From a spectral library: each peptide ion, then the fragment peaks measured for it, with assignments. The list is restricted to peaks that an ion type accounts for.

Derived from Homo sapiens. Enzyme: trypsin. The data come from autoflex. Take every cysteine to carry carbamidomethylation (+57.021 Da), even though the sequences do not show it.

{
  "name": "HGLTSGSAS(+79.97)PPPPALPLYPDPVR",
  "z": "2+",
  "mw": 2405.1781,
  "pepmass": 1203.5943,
  "ms2": [[195.0865,3.0,"b2+"],[290.1577,5.0,"b3-H2O+"],[308.1715,6.1,"b3+"],[371.2410,23.9,"y3+"],[376.1526,2.9,"internal YPD"],[409.2216,2.8,"b4+"],[535.2538,4.2,"b6-H2O+"],[553.2670,13.7,"b6+"],[566.2986,7.2,"y5-NH3+"],[583.3206,22.6,"y5+"],[622.2937,2.9,"b7-H2O+"],[640.3041,16.5,"b7+"],[667.8782,5.1,"y12++"],[683.3472,6.1,"a8+"],[693.3250,21.2,"b8-H2O+"],[711.3387,13.4,"b8+"],[746.3871,8.8,"y6+"],[764.9245,6.0,"y14++"],[765.4228,10.7,"y14++ 13C"],[780.3600,100.0,"b9-H3PO4+"],[860.3270,2.9,"b9-H2O+"],[877.4266,3.6,"b10-H3PO4+"],[878.3477,6.4,"b9+"],[950.5046,2.8,"y19-H3PO4++"],[956.5148,35.0,"y8+"],[1069.6060,5.3,"y9+"],[1070.6064,5.9,"y9+ 13C"],[1154.6034,51.5,"p-H3PO4++"],[1155.1044,88.8,"p-H3PO4++ 13C"],[1195.0829,3.2,"p-NH3++"],[1431.8145,3.7,"y13+"],[1432.8123,4.4,"y13+ 13C"],[1528.8455,10.9,"y14+"],[1529.8542,18.8,"y14+ 13C"]]
}
Estimated probability: 99%

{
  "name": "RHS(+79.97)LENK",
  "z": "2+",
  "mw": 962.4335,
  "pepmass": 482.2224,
  "ms2": [[244.1296,2.1,"y2-NH3+"],[261.1565,2.3,"y2+"],[277.1412,3.6,"b2-NH3+"],[294.1654,9.6,"b2+"],[363.1829,6.7,"b3-H3PO4+"],[372.1915,2.0,"y3-H2O+"],[409.1705,2.8,"b6++"],[433.2328,100.0,"p-H3PO4++"],[461.1624,2.8,"b3+"],[473.7128,4.7,"p-NH3++"],[476.2709,10.5,"b4-H3PO4+"],[486.2486,3.7,"y4-NH3+"],[503.2869,2.2,"y4+"],[572.3001,5.2,"y5-H3PO4+"],[605.3156,38.4,"b5-H3PO4+"],[670.2852,2.2,"y5+"],[686.2560,1.8,"b5-NH3+"],[703.2967,8.7,"b5+"],[719.3530,28.8,"b6-H3PO4+"],[817.3318,7.5,"b6+"]]
}
Estimated probability: 95%

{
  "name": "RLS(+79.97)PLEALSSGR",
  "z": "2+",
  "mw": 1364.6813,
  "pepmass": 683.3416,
  "ms2": [[339.2107,5.9,"b3-H3PO4+"],[437.1942,2.6,"b3+"],[573.3045,4.4,"y6-NH3+"],[634.3561,100.0,"p-H3PO4++"],[674.3395,4.7,"p-H2O++"],[719.3792,3.0,"y7+"],[776.3704,2.5,"b6+"],[847.4010,2.1,"b7+"],[929.5039,18.3,"y9+"],[1047.5125,2.5,"b9+"],[1096.5034,2.0,"y10+"]]
}
Estimated probability: 98%

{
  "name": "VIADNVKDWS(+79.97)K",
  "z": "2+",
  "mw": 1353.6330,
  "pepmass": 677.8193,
  "ms2": [[402.2090,10.2,"y3-H3PO4+"],[496.2374,8.3,"b5-NH3+"],[522.7599,11.7,"y9-H3PO4++"],[571.7436,3.8,"y9++"],[579.2959,18.7,"y10-H3PO4++"],[628.8336,100.0,"p-H3PO4++"],[645.3341,4.7,"y5-H3PO4+"],[744.4036,4.2,"y6-H3PO4+"],[842.3738,3.9,"y6+"],[855.4522,10.9,"b8+"],[858.4349,5.2,"y7-H3PO4+"],[956.4205,5.1,"y7+"],[973.4727,8.4,"y8-H3PO4+"],[1044.5089,30.2,"y9-H3PO4+"],[1071.4418,3.2,"y8+"],[1142.4810,12.9,"y9+"]]
}
Estimated probability: 99%

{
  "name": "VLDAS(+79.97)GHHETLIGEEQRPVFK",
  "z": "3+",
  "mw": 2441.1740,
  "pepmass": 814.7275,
  "ms2": [[294.1816,5.2,"y2+"],[464.7130,4.9,"b9-H3PO4++"],[545.2861,6.1,"y9++"],[744.0097,5.2,"y19+++"],[770.3402,7.9,"b14++"],[773.4099,7.7,"y13++"],[782.0713,100.0,"p-H3PO4+++"],[808.7216,8.9,"p-H2O+++"],[841.9401,6.0,"y14++"],[842.4467,11.4,"y14++ 13C"],[898.8846,5.4,"b16++"],[938.9946,11.5,"y16++"],[976.9313,6.8,"b17++"],[1089.5510,6.2,"y9+"],[1240.5399,4.9,"b11+"]]
}
Estimated probability: 99%

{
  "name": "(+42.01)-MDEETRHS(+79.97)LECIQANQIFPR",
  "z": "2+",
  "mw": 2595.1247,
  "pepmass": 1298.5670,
  "ms2": [[255.1465,7.3,"y2-NH3+"],[419.2427,6.9,"y3+"],[514.3113,5.2,"y4-H2O+"],[786.2999,8.1,"b6-H2O+"],[941.3755,9.3,"b7+"],[973.5136,6.0,"y8+"],[1010.4092,3.4,"b8-H3PO4+"],[1025.4794,5.6,"y16++"],[1086.5867,5.2,"y9+"],[1090.0090,8.1,"y17++"],[1105.5231,7.6,"y18-H3PO4++"],[1246.6542,4.0,"y10+"],[1249.5760,100.0,"p-H3PO4++"],[1290.0513,12.0,"p-NH3++"],[1375.6515,5.0,"y11+"]]
}
Estimated probability: 90%
Close rivals: (+42.01)-MDEET(+79.97)RHSLECIQANQIFPR (prob. 5%)